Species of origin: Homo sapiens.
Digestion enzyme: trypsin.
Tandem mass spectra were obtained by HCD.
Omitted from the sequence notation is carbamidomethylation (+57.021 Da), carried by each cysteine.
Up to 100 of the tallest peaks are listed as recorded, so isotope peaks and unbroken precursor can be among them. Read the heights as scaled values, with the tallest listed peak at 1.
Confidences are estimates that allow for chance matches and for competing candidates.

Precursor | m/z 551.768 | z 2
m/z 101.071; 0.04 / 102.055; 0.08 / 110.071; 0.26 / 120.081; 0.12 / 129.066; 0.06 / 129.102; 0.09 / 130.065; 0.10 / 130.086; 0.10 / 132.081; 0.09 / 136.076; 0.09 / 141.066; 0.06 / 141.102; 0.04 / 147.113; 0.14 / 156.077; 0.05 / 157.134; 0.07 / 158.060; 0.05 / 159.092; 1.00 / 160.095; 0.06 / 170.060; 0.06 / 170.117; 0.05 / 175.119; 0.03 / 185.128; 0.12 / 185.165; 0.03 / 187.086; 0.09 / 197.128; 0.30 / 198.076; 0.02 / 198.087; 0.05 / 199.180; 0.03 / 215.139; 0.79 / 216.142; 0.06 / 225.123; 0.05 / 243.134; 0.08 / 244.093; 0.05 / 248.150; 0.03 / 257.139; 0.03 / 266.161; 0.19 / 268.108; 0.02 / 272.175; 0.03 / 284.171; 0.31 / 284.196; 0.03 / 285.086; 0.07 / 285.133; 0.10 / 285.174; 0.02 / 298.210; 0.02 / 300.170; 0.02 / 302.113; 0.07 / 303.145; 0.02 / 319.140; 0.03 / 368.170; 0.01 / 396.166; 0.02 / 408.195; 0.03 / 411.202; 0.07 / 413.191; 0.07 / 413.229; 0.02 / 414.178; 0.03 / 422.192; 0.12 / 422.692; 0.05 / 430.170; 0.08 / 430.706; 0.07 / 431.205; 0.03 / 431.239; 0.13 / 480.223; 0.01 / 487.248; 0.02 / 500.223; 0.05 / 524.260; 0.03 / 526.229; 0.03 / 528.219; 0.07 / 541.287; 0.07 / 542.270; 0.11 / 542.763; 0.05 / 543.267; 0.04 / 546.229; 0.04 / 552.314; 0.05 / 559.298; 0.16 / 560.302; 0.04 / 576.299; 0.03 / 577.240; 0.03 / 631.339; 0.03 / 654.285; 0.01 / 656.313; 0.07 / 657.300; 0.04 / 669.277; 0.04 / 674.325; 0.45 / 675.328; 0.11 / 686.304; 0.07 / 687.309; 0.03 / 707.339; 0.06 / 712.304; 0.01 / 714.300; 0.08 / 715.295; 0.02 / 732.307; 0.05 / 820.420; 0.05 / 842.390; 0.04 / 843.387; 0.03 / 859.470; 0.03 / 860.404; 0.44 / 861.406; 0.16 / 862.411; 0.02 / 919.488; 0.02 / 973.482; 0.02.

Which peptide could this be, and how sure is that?
1. ELWDQFHK (prob. 99%)

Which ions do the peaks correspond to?
147.113 → y1
284.171 → y2
431.239 → y3
559.298 → y4
674.325 → y5
860.404 → y6
430.706 → y6^2+
973.482 → y7
487.248 → y7^2+
243.134 → b2
129.102 → y1-H2O
130.086 → y1-NH3
266.161 → y2-H2O
413.229 → y3-H2O
541.287 → y4-H2O
542.270 → y4-NH3
656.313 → y5-H2O
657.300 → y5-NH3
842.390 → y6-H2O
422.192 → y6-NH3^2+
225.123 → b2-H2O
411.202 → b3-H2O
526.229 → b4-H2O
654.285 → b5-H2O
102.055 → a1
215.139 → a2
542.763 → prec-H2O^2+
244.093 → internal DQ
257.139 → internal FH-CO
272.175 → internal LW-CO
285.133 → internal FH
300.170 → internal LW
302.113 → internal WD
413.191 → internal QFH
430.170 → internal WDQ
528.219 → internal DQFH
577.240 → internal WDQF
101.071 → imm. Q
110.071 → imm. H
120.081 → imm. F
159.092 → imm. W
160.095 → imm. W iso1
216.142 → a2 iso1
422.692 → y6-NH3^2+ iso1
431.205 → y6^2+ iso1
543.267 → prec-H2O^2+ iso1
560.302 → y4 iso1
675.328 → y5 iso1
843.387 → y6-H2O iso1
861.406 → y6 iso1
862.411 → y6 iso2